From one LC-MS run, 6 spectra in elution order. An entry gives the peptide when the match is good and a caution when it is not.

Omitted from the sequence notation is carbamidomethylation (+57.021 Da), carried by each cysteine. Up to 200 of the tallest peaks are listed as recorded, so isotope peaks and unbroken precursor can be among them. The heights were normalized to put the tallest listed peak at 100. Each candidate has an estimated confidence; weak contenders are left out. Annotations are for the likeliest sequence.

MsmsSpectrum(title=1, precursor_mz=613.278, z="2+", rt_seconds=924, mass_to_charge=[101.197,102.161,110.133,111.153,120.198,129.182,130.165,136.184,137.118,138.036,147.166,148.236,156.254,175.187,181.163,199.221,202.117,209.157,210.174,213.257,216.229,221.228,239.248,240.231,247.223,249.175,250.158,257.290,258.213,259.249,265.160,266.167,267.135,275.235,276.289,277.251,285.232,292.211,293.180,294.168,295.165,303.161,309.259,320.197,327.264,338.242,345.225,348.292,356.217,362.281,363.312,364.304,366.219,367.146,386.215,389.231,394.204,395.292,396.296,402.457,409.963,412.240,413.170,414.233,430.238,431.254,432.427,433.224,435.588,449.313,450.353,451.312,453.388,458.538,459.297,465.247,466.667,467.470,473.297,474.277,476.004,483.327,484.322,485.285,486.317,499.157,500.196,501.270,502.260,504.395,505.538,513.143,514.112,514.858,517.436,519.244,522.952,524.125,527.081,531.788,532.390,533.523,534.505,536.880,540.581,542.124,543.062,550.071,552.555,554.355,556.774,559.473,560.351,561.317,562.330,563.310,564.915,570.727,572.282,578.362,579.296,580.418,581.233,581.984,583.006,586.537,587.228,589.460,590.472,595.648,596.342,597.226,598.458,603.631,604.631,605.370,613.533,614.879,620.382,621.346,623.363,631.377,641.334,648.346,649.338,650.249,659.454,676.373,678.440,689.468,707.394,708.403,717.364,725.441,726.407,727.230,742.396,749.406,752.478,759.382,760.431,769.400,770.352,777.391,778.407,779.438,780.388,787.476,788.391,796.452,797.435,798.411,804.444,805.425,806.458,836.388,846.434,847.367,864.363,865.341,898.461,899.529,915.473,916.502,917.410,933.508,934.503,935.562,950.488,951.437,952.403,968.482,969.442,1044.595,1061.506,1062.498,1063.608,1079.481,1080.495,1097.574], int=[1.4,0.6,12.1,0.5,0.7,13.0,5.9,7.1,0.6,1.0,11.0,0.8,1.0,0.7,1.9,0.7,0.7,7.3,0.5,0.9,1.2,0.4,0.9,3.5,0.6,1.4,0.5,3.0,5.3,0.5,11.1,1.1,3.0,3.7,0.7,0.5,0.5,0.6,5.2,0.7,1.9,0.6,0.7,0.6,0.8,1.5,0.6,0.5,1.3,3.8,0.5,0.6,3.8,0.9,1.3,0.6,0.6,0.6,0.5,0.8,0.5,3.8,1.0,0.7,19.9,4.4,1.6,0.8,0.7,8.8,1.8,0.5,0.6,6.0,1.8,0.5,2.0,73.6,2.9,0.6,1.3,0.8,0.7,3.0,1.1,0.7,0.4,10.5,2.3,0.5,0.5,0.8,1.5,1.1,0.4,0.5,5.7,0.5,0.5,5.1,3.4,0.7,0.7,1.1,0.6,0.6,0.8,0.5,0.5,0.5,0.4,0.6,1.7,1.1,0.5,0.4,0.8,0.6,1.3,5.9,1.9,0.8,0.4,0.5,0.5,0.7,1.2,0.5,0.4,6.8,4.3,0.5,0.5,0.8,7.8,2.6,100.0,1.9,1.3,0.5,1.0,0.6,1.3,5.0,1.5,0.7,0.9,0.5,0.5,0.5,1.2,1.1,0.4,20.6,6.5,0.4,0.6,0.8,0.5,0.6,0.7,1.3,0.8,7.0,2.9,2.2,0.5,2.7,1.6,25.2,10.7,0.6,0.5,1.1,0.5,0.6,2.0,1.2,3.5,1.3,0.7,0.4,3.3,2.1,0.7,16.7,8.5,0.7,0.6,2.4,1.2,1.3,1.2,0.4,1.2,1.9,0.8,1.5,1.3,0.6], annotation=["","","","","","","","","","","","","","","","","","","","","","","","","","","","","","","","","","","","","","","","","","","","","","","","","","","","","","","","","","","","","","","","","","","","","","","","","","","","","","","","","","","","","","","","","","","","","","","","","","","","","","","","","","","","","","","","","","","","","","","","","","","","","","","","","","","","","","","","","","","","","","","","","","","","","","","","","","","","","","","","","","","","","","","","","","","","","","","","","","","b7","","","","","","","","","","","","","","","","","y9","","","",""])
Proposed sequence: YEHAFESSQK [60%]
Measured neutral mass: 1224.541 Da

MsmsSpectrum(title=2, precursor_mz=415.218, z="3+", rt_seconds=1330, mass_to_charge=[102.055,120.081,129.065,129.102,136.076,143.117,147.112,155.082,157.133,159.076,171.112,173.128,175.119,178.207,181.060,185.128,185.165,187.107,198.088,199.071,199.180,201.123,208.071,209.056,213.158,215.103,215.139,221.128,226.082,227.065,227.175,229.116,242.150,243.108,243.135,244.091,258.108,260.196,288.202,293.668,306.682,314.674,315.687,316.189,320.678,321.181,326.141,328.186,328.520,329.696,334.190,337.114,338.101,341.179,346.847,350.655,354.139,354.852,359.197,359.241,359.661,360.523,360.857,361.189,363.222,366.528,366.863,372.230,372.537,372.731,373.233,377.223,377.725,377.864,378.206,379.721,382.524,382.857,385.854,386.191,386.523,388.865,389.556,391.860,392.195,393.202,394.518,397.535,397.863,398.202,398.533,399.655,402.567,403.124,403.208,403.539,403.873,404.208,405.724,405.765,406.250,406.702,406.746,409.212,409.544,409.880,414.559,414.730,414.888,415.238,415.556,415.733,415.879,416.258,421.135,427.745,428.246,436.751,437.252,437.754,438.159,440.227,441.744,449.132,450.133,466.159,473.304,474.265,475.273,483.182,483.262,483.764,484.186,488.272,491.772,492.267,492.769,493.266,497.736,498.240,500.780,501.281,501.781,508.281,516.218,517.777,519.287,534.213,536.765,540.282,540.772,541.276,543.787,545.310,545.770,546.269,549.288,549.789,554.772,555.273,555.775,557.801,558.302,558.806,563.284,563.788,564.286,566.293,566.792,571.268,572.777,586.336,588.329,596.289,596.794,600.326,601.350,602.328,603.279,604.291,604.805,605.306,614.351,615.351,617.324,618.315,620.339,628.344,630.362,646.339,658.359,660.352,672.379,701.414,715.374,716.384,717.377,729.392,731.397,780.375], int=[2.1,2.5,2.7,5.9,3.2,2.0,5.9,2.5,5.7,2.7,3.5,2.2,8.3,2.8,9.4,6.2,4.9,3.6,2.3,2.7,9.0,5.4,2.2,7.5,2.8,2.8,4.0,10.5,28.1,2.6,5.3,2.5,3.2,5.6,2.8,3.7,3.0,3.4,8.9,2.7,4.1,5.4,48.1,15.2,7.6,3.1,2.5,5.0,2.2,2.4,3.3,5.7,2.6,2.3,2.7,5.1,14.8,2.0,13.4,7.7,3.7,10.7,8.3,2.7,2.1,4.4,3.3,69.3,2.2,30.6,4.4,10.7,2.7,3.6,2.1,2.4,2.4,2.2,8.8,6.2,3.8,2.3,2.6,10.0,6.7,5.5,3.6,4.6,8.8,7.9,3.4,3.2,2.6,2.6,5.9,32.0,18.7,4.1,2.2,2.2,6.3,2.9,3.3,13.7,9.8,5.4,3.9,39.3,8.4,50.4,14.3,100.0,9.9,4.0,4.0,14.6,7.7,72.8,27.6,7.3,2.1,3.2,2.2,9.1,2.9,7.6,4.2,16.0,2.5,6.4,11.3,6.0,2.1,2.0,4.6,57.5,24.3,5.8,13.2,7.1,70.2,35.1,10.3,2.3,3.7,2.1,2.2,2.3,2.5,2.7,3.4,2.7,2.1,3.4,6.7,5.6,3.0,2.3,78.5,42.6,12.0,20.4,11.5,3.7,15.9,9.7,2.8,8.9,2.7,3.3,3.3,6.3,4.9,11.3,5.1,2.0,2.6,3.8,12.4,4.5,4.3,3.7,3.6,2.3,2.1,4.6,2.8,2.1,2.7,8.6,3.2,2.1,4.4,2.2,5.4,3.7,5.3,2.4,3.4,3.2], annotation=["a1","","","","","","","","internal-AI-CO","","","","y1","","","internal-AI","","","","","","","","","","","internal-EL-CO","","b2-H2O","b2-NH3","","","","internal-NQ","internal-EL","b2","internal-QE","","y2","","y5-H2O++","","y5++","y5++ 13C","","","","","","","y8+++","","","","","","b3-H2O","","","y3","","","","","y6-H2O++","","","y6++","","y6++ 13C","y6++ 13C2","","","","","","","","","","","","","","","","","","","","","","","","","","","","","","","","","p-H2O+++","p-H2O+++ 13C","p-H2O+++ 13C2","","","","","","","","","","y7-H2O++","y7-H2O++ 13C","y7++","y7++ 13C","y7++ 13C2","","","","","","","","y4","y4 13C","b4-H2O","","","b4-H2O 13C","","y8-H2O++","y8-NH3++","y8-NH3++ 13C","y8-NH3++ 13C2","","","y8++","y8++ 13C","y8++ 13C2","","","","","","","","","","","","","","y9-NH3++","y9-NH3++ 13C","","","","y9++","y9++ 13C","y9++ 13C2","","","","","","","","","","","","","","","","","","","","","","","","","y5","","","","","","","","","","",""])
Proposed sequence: ENQELRDAIR [99%]
Monoisotopic mass: 1242.6317 Da; Cleavages seen: 9 of 9; Measured neutral mass: 1242.632 Da; Order not fixed by the main ion series: none

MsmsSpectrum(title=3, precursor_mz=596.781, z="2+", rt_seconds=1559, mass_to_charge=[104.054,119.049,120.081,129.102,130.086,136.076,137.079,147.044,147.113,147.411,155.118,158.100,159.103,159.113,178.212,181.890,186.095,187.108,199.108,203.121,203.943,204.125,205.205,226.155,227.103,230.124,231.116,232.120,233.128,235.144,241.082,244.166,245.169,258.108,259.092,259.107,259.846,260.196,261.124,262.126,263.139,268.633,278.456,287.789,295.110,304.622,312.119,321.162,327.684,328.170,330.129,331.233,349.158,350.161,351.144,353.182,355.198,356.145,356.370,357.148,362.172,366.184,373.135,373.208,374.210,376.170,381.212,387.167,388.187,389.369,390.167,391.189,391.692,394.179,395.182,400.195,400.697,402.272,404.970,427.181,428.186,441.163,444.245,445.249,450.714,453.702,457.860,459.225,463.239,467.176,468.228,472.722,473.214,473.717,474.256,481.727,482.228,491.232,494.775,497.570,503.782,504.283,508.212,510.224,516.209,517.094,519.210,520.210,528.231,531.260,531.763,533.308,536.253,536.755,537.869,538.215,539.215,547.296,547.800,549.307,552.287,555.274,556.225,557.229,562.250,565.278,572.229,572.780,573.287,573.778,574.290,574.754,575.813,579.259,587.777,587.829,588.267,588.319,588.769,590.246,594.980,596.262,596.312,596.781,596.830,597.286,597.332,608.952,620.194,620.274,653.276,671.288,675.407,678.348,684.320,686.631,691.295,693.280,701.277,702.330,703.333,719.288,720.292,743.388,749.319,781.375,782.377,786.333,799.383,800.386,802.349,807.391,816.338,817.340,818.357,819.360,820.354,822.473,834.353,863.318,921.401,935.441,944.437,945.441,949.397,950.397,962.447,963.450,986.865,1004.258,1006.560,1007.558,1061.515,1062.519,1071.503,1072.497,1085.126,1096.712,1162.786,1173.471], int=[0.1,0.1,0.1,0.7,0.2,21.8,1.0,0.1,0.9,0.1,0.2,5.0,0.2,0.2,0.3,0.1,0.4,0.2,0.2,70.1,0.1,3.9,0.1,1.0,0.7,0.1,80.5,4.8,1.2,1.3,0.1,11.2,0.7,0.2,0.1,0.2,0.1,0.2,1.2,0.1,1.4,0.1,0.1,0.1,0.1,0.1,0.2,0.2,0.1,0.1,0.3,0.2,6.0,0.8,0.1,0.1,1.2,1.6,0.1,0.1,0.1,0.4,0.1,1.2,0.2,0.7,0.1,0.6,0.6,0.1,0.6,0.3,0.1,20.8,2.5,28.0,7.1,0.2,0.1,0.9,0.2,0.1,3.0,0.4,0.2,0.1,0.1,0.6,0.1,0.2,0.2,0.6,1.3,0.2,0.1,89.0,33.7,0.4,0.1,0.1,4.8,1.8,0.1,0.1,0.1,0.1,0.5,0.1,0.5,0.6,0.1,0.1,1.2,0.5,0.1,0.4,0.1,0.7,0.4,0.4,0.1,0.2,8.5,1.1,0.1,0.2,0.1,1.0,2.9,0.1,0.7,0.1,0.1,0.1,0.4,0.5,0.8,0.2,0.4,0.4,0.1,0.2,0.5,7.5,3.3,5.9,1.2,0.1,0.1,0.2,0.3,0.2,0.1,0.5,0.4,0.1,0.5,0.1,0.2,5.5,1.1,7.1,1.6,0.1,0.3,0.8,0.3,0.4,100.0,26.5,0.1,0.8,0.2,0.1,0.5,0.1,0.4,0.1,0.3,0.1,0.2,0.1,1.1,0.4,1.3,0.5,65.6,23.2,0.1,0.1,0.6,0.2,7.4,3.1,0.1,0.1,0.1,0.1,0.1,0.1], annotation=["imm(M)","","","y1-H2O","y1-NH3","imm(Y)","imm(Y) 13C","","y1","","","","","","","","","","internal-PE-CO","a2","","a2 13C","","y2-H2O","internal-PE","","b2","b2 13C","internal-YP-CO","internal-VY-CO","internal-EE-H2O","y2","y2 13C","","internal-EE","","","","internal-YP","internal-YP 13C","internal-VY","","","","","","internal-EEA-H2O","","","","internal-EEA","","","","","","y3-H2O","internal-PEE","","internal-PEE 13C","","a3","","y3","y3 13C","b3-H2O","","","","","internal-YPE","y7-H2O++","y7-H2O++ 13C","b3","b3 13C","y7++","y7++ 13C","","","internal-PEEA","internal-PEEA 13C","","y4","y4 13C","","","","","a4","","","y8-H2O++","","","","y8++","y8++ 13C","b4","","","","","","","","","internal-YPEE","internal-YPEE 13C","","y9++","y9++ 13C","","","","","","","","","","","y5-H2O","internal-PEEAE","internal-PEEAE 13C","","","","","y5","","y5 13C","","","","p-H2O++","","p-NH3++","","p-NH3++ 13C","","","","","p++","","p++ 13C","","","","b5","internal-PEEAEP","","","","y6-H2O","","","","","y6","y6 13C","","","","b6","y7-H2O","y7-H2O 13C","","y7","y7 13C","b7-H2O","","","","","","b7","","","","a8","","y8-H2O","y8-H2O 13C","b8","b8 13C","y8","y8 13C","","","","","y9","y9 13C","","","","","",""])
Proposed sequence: MVYPEEAEPK [99%]
Monoisotopic mass: 1191.5482 Da; Cleavages seen: 9 of 9; Measured neutral mass: 1191.547 Da; Order not fixed by the main ion series: none

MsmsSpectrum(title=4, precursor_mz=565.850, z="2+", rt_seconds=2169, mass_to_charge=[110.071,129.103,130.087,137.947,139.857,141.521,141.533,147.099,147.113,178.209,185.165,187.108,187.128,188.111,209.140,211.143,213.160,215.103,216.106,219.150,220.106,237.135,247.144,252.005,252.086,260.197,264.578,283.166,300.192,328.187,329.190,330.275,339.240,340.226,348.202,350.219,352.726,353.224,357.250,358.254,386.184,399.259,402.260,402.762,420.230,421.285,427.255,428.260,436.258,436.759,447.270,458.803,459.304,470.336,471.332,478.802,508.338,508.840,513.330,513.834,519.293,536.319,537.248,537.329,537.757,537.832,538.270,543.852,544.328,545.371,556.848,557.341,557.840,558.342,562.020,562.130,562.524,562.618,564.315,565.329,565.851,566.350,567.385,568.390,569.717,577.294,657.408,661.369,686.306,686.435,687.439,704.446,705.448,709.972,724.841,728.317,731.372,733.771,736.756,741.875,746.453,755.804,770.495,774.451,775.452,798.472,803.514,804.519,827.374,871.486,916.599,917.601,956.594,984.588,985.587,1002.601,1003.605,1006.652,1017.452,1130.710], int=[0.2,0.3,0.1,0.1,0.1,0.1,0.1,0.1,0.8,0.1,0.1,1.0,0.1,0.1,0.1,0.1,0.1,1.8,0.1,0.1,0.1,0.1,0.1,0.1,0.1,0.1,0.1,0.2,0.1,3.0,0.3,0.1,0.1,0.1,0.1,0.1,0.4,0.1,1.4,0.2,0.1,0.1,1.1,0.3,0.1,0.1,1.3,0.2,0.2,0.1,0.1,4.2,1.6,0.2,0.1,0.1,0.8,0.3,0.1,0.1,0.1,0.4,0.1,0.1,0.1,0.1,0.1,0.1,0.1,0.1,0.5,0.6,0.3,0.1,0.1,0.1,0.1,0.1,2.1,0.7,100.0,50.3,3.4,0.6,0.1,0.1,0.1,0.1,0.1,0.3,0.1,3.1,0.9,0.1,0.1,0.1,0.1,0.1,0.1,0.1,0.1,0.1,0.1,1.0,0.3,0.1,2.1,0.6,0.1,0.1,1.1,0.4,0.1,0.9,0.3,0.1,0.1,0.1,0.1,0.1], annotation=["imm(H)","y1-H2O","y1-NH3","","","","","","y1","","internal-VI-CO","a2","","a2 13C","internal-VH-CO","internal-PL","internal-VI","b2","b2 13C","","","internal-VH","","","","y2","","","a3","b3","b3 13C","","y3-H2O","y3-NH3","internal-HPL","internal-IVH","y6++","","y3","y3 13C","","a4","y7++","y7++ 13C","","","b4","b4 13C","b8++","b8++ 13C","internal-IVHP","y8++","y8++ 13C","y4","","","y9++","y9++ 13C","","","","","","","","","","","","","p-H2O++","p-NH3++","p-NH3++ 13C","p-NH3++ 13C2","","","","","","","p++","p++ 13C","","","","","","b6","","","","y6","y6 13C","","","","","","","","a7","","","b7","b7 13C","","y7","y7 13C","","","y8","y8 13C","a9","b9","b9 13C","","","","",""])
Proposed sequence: DVIVHPLPLK [95%]
Monoisotopic mass: 1129.6859 Da; Cleavages seen: 8 of 9; Measured neutral mass: 1129.685 Da; Order not fixed by the main ion series: H5-P6

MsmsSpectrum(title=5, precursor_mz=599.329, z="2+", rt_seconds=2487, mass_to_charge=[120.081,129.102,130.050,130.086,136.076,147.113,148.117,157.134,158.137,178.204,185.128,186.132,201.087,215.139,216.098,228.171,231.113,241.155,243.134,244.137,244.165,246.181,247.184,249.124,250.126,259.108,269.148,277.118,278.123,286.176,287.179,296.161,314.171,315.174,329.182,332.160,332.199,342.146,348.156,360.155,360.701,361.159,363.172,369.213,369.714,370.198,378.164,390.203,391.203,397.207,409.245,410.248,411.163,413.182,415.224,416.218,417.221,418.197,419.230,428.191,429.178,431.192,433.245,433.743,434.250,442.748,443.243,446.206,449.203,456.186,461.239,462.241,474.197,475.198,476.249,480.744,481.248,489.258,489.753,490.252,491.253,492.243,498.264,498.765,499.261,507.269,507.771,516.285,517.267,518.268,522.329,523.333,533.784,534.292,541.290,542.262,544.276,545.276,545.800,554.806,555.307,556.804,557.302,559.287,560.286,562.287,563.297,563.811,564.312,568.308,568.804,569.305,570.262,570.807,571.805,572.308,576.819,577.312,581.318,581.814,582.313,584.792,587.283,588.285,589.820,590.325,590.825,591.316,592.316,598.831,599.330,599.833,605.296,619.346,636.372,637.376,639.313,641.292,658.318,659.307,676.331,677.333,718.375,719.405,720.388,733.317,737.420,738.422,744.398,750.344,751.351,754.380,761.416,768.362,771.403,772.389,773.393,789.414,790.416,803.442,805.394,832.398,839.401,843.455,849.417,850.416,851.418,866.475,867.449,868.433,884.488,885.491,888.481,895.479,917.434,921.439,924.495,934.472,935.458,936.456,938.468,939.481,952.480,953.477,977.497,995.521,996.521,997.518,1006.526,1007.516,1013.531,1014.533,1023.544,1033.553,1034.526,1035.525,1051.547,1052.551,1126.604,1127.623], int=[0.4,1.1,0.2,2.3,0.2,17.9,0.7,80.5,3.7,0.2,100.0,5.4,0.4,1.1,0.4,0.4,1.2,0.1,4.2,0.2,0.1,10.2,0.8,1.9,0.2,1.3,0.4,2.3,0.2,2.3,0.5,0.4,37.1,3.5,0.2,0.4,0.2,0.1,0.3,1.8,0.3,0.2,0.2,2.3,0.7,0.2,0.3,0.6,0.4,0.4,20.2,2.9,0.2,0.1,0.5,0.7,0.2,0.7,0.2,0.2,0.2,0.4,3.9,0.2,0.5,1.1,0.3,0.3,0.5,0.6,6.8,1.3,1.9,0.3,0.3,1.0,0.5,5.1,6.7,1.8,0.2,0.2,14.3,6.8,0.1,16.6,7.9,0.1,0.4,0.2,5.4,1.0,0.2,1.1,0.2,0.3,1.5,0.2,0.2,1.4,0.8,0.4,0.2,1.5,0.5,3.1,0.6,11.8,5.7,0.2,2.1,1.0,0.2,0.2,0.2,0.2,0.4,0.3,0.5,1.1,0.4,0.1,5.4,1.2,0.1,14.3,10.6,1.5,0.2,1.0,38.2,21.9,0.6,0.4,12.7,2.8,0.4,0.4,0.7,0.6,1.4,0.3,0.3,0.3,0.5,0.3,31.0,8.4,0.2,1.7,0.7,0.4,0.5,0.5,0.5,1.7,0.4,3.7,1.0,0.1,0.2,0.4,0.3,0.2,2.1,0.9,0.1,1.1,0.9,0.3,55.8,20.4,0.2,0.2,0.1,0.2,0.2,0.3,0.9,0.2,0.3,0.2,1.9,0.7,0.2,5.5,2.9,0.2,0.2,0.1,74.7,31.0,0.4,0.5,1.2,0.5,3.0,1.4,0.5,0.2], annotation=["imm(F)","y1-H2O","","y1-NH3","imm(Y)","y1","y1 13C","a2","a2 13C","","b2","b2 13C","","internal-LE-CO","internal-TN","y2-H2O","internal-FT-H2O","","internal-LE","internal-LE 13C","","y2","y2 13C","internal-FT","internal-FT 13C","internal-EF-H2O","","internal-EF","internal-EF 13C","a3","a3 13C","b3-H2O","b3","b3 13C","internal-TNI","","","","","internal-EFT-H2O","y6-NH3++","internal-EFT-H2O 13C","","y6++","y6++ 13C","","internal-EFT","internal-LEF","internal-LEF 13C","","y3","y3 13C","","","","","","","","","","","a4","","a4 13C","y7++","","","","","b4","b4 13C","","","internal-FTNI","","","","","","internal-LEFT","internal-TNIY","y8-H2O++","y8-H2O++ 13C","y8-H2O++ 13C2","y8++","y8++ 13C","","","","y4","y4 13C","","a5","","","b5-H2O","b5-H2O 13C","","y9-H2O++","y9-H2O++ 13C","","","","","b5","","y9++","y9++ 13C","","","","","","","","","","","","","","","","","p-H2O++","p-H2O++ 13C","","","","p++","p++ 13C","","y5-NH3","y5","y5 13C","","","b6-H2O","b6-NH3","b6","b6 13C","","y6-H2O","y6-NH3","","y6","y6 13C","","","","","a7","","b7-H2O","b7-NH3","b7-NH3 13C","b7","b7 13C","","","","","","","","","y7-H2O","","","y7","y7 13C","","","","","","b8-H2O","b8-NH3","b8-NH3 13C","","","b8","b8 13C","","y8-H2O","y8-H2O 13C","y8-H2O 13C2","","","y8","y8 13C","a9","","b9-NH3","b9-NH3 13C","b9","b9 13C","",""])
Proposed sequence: ALEFTNIYVK [99%]
Monoisotopic mass: 1196.6441 Da; Cleavages seen: 9 of 9; Measured neutral mass: 1196.643 Da; Order not fixed by the main ion series: none

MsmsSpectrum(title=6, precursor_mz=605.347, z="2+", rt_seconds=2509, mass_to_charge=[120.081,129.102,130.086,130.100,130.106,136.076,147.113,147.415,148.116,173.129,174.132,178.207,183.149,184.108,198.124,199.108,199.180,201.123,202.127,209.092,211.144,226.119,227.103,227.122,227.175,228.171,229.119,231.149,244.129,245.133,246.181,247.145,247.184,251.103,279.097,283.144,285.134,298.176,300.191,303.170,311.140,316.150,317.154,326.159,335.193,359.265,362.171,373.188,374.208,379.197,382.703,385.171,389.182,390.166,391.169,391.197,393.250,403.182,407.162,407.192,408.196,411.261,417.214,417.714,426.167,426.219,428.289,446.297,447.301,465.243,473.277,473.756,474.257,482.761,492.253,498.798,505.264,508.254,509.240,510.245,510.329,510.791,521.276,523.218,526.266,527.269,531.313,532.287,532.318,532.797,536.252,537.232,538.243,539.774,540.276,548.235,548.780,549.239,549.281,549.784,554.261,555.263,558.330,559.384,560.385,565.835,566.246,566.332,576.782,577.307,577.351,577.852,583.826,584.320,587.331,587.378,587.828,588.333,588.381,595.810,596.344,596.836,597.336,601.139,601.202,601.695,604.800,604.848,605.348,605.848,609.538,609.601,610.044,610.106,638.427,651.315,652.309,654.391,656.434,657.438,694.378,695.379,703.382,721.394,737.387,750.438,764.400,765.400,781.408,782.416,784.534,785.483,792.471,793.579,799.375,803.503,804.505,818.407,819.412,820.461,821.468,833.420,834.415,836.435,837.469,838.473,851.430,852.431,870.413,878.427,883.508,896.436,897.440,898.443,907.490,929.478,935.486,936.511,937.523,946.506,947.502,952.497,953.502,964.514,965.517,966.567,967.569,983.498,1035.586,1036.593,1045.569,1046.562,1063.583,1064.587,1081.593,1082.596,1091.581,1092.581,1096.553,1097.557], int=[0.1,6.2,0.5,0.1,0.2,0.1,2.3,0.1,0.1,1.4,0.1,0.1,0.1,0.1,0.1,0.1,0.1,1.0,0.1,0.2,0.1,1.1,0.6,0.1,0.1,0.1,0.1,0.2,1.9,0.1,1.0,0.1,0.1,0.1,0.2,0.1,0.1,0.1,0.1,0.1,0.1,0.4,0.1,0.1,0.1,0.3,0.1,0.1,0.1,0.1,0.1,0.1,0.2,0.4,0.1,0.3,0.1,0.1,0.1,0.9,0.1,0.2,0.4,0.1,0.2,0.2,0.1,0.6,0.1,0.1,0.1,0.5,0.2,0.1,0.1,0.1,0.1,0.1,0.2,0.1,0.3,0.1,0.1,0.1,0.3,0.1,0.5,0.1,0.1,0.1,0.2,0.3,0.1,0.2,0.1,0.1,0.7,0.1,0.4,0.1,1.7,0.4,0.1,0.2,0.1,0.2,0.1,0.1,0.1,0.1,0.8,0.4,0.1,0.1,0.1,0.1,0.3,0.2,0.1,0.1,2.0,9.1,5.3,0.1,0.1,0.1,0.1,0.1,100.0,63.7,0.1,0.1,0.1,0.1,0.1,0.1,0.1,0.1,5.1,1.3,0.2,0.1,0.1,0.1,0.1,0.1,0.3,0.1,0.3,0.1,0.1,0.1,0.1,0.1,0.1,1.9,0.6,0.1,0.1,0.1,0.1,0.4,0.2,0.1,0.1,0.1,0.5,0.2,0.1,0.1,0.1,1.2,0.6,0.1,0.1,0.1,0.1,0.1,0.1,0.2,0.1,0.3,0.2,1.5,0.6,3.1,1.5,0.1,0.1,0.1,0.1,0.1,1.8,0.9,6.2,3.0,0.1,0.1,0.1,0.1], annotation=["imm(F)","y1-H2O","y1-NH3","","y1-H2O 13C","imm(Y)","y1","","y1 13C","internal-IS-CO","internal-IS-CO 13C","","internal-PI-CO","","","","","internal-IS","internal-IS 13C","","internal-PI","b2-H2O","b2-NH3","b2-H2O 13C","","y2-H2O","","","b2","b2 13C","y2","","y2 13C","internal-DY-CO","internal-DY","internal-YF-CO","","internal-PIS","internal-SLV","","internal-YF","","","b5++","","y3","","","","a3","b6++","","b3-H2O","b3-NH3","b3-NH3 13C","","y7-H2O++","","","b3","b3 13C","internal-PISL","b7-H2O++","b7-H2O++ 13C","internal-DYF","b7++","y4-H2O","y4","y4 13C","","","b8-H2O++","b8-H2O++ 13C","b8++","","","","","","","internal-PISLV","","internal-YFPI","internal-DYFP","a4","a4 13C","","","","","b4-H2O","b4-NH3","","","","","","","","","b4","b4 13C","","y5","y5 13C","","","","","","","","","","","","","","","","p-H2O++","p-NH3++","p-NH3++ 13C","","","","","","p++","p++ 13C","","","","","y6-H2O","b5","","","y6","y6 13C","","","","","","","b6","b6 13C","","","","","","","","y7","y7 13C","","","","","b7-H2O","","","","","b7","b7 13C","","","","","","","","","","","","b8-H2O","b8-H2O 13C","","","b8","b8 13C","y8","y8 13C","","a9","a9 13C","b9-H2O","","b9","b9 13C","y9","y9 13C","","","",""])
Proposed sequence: KDYFPISLVK [99%]
Monoisotopic mass: 1208.6805 Da; Cleavages seen: 9 of 9; Measured neutral mass: 1208.679 Da; Order not fixed by the main ion series: none

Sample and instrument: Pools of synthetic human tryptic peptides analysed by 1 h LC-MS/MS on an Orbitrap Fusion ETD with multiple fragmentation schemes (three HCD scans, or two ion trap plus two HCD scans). Sample conditions: run type: standard. Ion dissociation was performed by HCD. These are synthetic peptides, not a digest.